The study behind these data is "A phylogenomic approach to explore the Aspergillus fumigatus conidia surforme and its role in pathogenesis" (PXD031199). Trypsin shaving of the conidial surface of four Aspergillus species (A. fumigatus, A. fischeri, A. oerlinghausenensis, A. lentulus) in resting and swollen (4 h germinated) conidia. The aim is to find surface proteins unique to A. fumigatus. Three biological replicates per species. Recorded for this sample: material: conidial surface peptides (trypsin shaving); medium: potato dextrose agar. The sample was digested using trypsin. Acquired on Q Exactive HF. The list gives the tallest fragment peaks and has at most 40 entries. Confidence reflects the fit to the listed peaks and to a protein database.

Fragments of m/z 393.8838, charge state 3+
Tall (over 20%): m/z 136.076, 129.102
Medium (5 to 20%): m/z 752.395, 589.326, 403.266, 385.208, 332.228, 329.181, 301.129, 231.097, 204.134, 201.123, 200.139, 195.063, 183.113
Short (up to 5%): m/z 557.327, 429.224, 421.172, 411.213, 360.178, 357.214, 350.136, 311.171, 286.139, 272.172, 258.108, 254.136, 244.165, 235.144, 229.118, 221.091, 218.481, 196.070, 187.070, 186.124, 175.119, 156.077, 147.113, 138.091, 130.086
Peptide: AKEVYGEAKGK - 99%
PTMs: none | Chemical formula: C52H86N14O17 | Theoretical neutral mass: 1178.6295 Da | Backbone bonds with an ion: 8 of 10 | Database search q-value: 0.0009 | Observed mass: 1178.630 Da | Order taken from the database: A1-K2, G6-E7
What each peak is: y1-H2O at 129.102; y1-NH3 at 130.086; immonium Y at 136.076; y1 at 147.113; b2-NH3 at 183.113; y2-H2O at 186.124; internal GE at 187.070; b2 at 200.139; internal EV-CO at 201.123; y2 at 204.134; internal YG at 221.091; internal EV at 229.118; internal GEA at 258.108; b3-H2O at 311.171; b3 at 329.181; y3 at 332.228; internal YGE at 350.136; internal KEV at 357.214; y4 at 403.266; internal YGEA at 421.172; y6 at 589.326; y7 at 752.395